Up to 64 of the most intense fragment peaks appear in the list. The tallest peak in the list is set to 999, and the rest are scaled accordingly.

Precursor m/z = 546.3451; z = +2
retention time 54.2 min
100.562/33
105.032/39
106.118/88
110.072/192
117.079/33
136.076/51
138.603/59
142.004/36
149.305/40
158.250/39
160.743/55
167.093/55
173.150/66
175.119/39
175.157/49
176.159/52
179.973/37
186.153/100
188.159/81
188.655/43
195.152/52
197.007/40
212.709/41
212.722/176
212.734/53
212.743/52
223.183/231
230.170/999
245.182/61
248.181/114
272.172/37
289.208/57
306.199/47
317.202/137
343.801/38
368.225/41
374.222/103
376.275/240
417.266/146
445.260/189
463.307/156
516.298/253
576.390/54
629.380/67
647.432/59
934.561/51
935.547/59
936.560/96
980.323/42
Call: (tmt)-SGAALSK(tmt)
Chance of being right: 99%
Molecular formula: C42[13C]8H88N10[15N]2O14 | Bond coverage: 6 of 6 | Source protein: Poly [ADP-ribose] polymerase 1 (PARP1, P09874) | Residues: 499-505 | Protein's organism: Homo sapiens | Order not shown by the fragments: none
Matched peaks: whole tag (230.170); a(1) (289.208); b(1) (317.202); b(2) (374.222); y(1) (376.275); a(3) (417.266); b(3) (445.260); y(2) (463.307); b(4) (516.298); y(3) (576.390); b(5) (629.380); y(4) (647.432)

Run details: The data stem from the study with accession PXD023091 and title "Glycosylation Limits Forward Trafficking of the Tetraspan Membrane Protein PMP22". Taxon: Homo sapiens. Experimental condition: strain: HEK293; material: cell lysate; treatment: anti-myc co-immunoprecipitation (PMP22 bait); extract: anti-myc immunoprecipitate; method: TMT 6-plex, MudPIT LC-MS/MS. Proteolysis was carried out with trypsin. Ions fragmented via HCD.